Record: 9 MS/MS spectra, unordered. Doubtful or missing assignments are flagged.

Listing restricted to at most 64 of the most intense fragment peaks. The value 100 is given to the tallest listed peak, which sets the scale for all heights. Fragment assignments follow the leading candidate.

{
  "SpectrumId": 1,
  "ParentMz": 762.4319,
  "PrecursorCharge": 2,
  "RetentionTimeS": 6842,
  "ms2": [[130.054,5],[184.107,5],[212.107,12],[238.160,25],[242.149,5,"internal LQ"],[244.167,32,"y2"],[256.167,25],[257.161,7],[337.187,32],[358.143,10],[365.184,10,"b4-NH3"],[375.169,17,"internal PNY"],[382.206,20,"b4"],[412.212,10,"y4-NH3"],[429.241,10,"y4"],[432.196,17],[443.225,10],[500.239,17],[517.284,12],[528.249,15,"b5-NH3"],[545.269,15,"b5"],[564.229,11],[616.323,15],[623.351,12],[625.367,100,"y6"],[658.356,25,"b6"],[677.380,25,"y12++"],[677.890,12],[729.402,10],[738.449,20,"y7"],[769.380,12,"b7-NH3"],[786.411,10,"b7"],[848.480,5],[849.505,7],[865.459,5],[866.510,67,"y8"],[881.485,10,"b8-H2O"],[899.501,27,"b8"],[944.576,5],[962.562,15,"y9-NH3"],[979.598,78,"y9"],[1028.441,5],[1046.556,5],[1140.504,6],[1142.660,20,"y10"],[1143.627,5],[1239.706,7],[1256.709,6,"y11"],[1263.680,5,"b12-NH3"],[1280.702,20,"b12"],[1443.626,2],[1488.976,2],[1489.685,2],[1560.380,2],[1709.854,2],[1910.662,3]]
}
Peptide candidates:
  LGPNYLQLPVNAPK (firm, 99%)
Monoisotopic mass: 1522.8508 Da; Precursor mass error: -1.0 ppm; Explained intensity: 65%

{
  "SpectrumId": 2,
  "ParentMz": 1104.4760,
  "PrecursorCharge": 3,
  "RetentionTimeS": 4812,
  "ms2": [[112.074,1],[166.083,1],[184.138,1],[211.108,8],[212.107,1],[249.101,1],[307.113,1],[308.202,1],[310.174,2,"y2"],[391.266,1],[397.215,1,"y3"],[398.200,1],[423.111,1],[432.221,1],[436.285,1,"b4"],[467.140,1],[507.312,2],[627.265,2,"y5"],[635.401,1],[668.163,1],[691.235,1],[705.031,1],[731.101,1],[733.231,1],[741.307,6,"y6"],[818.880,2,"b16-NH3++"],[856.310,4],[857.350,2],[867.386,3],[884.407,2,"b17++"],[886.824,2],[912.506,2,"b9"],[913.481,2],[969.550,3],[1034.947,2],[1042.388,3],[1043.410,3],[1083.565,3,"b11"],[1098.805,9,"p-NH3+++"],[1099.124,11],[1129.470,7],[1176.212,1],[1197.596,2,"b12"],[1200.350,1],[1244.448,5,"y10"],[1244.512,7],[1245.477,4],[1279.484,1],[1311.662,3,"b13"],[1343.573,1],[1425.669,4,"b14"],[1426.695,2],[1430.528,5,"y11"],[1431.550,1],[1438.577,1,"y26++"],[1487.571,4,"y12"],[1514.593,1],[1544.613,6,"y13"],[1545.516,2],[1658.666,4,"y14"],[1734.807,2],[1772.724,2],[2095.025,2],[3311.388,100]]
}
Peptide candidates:
  KPPLAQGGYGNNNNNNNGGWDSWDNDDSYK (firm, 99%)
Monoisotopic mass: 3310.3936 Da; Precursor mass error: +3.8 ppm; Explained intensity: 24%

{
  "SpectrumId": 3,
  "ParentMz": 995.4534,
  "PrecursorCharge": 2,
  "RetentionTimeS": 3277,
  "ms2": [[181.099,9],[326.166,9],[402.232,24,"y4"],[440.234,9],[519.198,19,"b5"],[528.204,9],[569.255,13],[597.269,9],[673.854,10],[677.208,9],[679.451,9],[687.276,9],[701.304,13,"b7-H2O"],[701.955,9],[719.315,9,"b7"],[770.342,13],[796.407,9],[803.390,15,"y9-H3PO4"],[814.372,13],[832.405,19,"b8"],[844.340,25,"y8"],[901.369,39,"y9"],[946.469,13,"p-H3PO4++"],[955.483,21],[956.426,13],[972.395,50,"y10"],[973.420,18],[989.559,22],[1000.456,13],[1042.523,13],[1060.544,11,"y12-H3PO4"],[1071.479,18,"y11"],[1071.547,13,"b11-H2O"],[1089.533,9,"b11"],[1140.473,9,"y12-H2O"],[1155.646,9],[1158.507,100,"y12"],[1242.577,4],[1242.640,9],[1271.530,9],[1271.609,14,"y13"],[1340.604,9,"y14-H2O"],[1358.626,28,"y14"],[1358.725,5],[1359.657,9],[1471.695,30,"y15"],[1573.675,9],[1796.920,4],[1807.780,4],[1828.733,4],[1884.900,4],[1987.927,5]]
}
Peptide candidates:
  TSSNELSISVAGSTSS[Phospho]PASK (fair, 65%)
  TSSNELSISVAGSTS[Phospho]SPASK (speculative, 15%)
  TSSNELSISVAGST[Phospho]SSPASK (speculative, 5%)
  none of these (speculative, 15%)
The fragments leave the site open.

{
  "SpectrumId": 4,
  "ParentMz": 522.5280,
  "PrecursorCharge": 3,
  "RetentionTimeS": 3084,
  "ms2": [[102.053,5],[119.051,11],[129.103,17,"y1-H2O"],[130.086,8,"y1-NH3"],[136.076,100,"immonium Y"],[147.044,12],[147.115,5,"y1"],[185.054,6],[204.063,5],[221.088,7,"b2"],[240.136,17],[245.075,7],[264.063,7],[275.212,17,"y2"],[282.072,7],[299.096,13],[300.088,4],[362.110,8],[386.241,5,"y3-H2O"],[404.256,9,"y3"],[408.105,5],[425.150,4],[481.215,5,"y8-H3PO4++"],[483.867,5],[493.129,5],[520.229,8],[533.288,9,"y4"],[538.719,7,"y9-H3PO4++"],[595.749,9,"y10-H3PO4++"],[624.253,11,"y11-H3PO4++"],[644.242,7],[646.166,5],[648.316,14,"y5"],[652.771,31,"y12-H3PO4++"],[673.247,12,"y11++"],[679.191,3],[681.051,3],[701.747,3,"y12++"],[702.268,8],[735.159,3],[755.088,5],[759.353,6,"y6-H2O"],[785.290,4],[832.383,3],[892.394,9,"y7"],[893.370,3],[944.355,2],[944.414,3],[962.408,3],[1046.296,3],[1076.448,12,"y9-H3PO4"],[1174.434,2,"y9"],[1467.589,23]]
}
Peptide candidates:
  YGGNDS[Phospho]DEDEEKK (firm, 99%)
Monoisotopic mass: 1564.5566 Da; Precursor mass error: +3.5 ppm; Explained intensity: 59%

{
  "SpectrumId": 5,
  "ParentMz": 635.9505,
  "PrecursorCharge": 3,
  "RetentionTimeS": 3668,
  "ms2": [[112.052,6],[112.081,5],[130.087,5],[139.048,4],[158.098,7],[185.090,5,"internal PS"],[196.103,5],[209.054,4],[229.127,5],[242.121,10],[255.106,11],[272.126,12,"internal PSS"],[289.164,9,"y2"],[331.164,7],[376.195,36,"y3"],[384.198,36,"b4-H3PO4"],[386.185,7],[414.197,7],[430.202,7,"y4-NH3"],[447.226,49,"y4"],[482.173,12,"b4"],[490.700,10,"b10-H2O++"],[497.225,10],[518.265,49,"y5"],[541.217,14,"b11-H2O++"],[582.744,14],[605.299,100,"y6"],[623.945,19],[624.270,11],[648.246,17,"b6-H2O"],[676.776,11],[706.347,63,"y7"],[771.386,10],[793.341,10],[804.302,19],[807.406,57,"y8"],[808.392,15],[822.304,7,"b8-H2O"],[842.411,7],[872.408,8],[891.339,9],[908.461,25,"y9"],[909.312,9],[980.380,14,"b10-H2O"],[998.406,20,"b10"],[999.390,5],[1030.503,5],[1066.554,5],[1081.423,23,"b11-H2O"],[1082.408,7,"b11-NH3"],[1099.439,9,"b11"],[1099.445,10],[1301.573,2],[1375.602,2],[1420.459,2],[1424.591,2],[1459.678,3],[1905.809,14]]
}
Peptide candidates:
  TRGS[Phospho]PSSSSATTTSAASNR (good, 85%)
  T[Phospho]RGSPSSSSATTTSAASNR (speculative, 10%)
The fragments leave the site open.
Monoisotopic mass: 1904.8225 Da; Precursor mass error: +3.7 ppm; Explained intensity: 67%

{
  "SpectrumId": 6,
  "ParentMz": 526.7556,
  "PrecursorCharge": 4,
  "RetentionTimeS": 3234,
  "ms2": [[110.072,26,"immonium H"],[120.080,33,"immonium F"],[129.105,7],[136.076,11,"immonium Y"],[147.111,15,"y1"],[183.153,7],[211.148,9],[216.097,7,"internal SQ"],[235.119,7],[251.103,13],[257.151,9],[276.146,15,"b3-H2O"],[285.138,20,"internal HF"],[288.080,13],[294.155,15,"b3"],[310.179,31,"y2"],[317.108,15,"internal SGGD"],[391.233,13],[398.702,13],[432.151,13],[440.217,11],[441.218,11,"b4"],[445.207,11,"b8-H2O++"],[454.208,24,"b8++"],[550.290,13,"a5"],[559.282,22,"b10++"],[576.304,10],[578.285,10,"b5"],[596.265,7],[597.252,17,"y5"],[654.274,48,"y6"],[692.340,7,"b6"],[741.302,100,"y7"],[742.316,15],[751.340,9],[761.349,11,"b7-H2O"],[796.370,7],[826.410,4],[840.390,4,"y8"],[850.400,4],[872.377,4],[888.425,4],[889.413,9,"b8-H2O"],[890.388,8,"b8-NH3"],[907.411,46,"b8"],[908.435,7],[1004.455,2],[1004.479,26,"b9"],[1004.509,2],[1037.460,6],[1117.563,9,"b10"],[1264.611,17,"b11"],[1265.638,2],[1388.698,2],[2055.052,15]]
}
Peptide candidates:
  GVHFHNSQPLFVSGGDDYK (good, 90%)
Monoisotopic mass: 2102.9810 Da; Precursor mass error: +5.8 ppm; Explained intensity: 73%

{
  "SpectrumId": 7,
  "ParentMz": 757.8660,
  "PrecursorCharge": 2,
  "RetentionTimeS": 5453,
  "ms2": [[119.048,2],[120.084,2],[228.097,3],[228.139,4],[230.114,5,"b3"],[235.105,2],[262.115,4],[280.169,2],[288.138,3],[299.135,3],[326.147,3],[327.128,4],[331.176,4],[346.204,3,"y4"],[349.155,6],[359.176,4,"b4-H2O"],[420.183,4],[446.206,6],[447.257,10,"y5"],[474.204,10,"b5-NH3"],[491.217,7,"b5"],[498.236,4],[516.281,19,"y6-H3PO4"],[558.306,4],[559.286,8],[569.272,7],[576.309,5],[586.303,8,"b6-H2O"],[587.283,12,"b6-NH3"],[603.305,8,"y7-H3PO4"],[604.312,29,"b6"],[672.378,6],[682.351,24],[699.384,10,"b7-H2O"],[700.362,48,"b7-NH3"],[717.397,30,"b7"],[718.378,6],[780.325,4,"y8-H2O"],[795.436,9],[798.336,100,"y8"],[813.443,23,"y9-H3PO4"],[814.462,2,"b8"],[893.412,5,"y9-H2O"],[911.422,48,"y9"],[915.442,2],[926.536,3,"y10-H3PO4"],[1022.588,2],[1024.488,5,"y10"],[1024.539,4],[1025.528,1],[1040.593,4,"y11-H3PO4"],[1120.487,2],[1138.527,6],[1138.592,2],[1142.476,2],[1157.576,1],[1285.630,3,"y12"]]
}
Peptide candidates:
  AASFNIIPSS[Phospho]TGAAK (good, 85%)
  AASFNIIPS[Phospho]STGAAK (speculative, 10%)
The fragments leave the site open.
Monoisotopic mass: 1513.7178 Da; Precursor mass error: -0.2 ppm; Explained intensity: 73%

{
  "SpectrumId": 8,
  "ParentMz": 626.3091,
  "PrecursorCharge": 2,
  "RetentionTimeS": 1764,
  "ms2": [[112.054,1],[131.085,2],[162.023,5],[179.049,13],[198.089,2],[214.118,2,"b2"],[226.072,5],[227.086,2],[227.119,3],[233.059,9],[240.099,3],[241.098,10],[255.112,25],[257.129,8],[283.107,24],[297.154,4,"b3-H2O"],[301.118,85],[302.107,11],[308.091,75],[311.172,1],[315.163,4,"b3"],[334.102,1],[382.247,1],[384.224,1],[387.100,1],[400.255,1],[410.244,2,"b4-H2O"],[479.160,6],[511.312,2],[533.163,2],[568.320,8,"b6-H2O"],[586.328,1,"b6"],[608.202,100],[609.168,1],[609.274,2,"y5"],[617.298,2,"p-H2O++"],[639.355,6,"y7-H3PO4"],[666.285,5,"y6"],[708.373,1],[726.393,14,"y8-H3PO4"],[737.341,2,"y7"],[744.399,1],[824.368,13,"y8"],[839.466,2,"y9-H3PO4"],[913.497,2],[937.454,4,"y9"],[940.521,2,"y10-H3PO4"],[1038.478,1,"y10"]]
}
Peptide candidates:
  VNTISAGPLGS[Phospho]R (firm, 99%)
Monoisotopic mass: 1250.6020 Da; Precursor mass error: +1.3 ppm; Explained intensity: 16%

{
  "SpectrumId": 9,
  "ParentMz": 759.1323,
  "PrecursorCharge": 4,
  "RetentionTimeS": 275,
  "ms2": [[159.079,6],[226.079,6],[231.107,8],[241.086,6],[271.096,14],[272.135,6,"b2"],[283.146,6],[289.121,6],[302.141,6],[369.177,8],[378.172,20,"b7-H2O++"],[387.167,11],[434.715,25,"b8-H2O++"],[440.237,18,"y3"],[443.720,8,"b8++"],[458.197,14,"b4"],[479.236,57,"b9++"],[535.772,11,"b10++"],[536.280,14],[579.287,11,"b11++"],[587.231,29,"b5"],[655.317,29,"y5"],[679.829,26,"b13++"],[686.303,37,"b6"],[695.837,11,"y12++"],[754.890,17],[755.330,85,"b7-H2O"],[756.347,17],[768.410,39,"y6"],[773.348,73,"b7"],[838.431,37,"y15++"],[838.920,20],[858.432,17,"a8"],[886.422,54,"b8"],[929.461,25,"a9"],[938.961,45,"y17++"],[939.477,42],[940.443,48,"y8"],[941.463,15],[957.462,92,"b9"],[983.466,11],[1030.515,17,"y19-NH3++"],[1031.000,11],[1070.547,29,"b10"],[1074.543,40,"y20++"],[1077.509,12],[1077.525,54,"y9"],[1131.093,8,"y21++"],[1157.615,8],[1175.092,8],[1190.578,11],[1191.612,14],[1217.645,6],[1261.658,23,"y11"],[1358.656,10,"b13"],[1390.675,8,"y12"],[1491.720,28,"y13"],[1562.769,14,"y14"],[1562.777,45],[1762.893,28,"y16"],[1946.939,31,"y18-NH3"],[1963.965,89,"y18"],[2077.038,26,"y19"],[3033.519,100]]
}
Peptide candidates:
  RDADEVSLALSNSIATEALHGDISQHQR (firm, 99%)
Monoisotopic mass: 3032.4912 Da; Precursor mass error: +2.9 ppm; Explained intensity: 74%

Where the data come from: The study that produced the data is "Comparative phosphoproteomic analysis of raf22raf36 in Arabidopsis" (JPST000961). The biological material was derived from Arabidopsis thaliana. The study examines how the Raf-like kinases Raf36 and Raf22, which act downstream of SnRK2 kinases, shape abscisic acid (ABA) signalling in Arabidopsis. Phosphoproteomes of wild-type and raf22raf36-1 double mutant plants were compared to find proteins phosphorylated downstream of these kinases. Protease for the digest: trypsin. Spectra were acquired on TripleTOF 5600.